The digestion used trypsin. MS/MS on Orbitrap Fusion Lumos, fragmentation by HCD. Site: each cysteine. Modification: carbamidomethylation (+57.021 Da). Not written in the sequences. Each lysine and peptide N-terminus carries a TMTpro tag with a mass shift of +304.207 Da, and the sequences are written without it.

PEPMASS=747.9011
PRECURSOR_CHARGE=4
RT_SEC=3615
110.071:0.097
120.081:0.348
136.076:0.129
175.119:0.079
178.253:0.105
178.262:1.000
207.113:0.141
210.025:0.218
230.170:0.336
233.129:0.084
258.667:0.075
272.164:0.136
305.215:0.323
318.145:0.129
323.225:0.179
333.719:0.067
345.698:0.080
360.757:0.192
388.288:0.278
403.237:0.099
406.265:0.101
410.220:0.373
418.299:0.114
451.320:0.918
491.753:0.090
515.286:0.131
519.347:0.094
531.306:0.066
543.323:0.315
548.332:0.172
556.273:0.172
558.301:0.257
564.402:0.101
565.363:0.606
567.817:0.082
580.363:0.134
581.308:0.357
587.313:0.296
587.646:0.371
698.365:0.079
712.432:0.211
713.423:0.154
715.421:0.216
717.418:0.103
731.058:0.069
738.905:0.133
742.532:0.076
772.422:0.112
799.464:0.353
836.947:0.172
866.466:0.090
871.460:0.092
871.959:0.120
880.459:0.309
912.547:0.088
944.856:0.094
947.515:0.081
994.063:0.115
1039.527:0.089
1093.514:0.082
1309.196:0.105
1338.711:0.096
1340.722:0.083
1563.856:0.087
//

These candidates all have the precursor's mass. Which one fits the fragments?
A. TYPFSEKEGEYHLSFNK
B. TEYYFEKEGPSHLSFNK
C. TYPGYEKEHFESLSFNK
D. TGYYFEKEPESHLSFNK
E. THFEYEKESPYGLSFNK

Which one? E, THFEYEKESPYGLSFNK. Per candidate, the matched b and y ions number 6 for A, 7 for B, 6 for C, 6 for D and 18 for E.

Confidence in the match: confident
Interpreted peaks: 110.07 [imm. H] | 120.08 [imm. F] | 136.08 [imm. Y] | 272.16 [b2++] | 305.22 [cleaved tag] | 318.15 [int PYG] | 345.70 [b3++] | 406.27 [b1] | 410.22 [b4++] | 451.32 [y1] | 491.75 [b5++] | 515.29 [b7+++] | 543.32 [b2] | 548.33 [y2-NH3] | 556.27 [b6++] | 558.30 [b8+++] | 565.36 [y2] | 587.31 [b9+++] | 587.65 [b9+++ 13C] | 712.43 [y3] | 772.42 [b7++] | 799.46 [y4] | 836.95 [b8++] | 871.46 [b9-H2O++] | 871.96 [b9-NH3++] | 880.46 [b9++] | 912.55 [y5] | 1093.51 [b6-H2O]